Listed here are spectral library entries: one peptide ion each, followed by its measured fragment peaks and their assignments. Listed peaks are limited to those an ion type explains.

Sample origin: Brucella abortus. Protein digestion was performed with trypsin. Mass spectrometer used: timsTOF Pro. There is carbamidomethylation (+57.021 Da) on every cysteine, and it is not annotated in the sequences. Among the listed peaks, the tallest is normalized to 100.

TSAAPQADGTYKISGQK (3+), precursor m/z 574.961
peak 242.113 14 = b3-H2O
peak 297.156 2 = int(APQ)
peak 313.149 3 = b4-H2O
peak 332.189 4 = y3
peak 412.179 8 = int(PQAD)
peak 419.228 5 = y4
peak 532.308 5 = y5
peak 568.958 4 = prec-H2O 3+
peak 569.284 11 = prec-NH3 3+
peak 584.293 4 = y11 2+
peak 639.339 3 = y12-H2O 2+
peak 648.335 3 = y12 2+
peak 660.412 7 = y6
peak 688.357 10 = y13-NH3 2+
peak 767.894 4 = y15 2+
peak 805.457 5 = y7-H2O
peak 811.413 10 = y16 2+
peak 823.457 2 = y7
peak 981.520 2 = y9
peak 1150.565 2 = y11-NH3
peak 1167.593 7 = y11
peak 1392.715 100 = y13
peak 1463.761 18 = y14
Assignment confidence: very high, 99%

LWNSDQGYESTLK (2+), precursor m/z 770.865
peak 272.177 48 = a2
peak 300.169 100 = b2
peak 317.110 13 = int(NSD)
peak 414.212 36 = b3
peak 448.280 36 = y4
peak 501.245 20 = b4
peak 744.332 30 = b6
peak 797.402 99 = y7
peak 925.466 30 = y8
peak 1040.477 15 = y9
peak 1127.524 18 = y10
peak 1128.529 20 = y10 iso1
peak 1224.542 15 = y11-NH3
peak 1241.570 52 = y11
peak 1427.646 49 = y12
Assignment confidence: very high, 99%